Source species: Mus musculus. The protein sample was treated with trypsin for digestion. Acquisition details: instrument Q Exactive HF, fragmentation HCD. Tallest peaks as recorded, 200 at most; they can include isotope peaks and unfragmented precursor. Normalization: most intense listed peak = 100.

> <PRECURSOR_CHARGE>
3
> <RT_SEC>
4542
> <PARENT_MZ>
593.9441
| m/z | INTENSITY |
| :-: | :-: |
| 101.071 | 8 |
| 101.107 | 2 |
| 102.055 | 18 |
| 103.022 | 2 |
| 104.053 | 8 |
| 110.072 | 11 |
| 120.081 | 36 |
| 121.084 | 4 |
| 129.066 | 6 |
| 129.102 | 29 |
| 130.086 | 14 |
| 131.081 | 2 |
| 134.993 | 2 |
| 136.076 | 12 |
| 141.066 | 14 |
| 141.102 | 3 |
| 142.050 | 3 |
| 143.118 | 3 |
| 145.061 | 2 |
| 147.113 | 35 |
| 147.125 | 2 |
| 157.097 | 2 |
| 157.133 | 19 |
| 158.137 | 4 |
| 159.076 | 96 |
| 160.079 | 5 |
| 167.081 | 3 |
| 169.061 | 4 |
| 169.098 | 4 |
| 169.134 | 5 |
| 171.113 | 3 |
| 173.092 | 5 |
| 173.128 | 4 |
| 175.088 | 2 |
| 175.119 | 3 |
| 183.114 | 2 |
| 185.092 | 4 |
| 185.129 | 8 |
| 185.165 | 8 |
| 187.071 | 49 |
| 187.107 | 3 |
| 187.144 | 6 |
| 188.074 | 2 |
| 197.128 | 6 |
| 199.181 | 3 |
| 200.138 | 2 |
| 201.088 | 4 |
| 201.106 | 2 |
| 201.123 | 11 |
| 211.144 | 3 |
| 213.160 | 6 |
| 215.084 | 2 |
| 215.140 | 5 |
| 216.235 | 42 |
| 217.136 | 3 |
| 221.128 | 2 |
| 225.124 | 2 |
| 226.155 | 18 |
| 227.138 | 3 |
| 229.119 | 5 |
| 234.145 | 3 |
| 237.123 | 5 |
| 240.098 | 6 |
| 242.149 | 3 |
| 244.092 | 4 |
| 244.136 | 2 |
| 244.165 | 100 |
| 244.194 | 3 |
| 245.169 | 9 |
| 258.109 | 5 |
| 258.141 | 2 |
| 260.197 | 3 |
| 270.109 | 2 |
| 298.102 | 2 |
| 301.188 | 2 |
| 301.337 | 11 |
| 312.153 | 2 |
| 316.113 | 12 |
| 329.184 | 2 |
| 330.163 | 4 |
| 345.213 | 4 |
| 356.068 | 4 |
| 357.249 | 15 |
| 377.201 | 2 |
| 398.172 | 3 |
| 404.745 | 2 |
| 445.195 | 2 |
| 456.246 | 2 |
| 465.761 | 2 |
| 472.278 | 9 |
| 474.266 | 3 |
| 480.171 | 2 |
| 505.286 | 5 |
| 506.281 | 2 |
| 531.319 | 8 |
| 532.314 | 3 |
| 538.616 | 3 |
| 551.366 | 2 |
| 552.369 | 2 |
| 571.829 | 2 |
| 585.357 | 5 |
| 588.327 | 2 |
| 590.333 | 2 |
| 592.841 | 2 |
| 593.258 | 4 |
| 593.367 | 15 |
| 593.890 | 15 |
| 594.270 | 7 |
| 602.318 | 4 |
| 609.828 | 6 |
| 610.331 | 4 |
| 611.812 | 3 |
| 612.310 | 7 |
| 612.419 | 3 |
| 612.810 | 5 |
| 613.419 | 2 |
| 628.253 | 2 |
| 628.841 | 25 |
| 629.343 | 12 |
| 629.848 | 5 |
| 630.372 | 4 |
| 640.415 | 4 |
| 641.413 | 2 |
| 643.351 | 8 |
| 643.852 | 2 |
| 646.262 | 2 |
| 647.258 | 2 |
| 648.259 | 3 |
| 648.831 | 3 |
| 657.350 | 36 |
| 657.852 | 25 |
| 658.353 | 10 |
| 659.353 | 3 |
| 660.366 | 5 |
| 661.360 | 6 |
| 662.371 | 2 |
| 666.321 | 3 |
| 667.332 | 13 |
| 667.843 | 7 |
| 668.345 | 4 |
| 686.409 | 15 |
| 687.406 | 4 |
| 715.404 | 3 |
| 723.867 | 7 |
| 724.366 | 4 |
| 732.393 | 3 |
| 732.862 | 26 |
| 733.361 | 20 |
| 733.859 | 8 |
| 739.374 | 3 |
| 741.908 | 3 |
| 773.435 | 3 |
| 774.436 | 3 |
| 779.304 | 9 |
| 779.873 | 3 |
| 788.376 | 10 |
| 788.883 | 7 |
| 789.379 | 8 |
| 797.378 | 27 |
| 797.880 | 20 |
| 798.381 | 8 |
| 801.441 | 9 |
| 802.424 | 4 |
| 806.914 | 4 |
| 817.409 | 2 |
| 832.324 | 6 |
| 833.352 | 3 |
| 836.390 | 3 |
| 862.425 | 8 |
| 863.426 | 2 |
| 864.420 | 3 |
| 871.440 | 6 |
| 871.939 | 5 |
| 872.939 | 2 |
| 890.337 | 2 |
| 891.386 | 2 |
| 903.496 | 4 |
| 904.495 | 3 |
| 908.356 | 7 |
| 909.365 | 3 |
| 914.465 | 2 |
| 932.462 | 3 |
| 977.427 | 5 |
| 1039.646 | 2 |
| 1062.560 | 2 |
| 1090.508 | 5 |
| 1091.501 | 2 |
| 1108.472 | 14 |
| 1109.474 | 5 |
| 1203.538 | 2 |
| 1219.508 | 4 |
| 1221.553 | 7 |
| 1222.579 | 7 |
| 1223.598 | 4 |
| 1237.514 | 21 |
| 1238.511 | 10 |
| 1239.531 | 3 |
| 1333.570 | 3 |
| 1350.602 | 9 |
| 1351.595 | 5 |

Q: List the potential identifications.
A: DAEMDRNFDTLDLPK (very strong)

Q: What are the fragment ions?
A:
mz,ion
244.165,y2
159.076,a2
187.071,b2
120.081,immonium F
147.113,y1
129.102,y1-H2O
797.378,y13++
732.862,y12++
797.880,y13++ isotope
733.361,y12++ isotope
226.155,y2-H2O
102.055,immonium E
357.249,y3
686.409,y6
130.086,y1-NH3
667.332,y11++
316.113,b3
201.123,int(LD-CO)
788.376,y13-H2O++
801.441,y7
245.169,y2 isotope
472.278,y4
104.053,immonium M
789.379,y13-H2O++ 2nd isotope
798.381,y13++ 2nd isotope
733.859,y12++ 2nd isotope
788.883,y13-H2O++ isotope
609.828,y10++
187.144,int(TL-CO)
832.324,b7
197.128,int(TL-H2O)
585.357,y5
160.079,a2 isotope
215.140,int(TL)
173.092,int(AE-CO)
229.119,int(LD)
610.331,y10++ isotope
169.061,b2-H2O
330.163,int(DTL)
201.088,int(AE)
121.084,immonium F isotope
687.406,y6 isotope
227.138,y2-NH3
211.144,int(LP)
101.107,immonium K
312.153,int(DTL-H2O)
188.074,b2 isotope
646.262,b11-NH3++
298.102,b3-H2O
445.195,int(DTLD)

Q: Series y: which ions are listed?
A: y1, y2, y3, y4, y5, y6, y7, y10, y11, y12 and y13.

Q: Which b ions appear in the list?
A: b2, b3 and b7.

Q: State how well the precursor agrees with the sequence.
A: The calculated m/z equals 593.9454; accordingly, the error equals -2.3 ppm.

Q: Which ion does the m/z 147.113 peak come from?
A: m/z 147.113 is assigned as y1, that is, the last residue (K), charge 1+.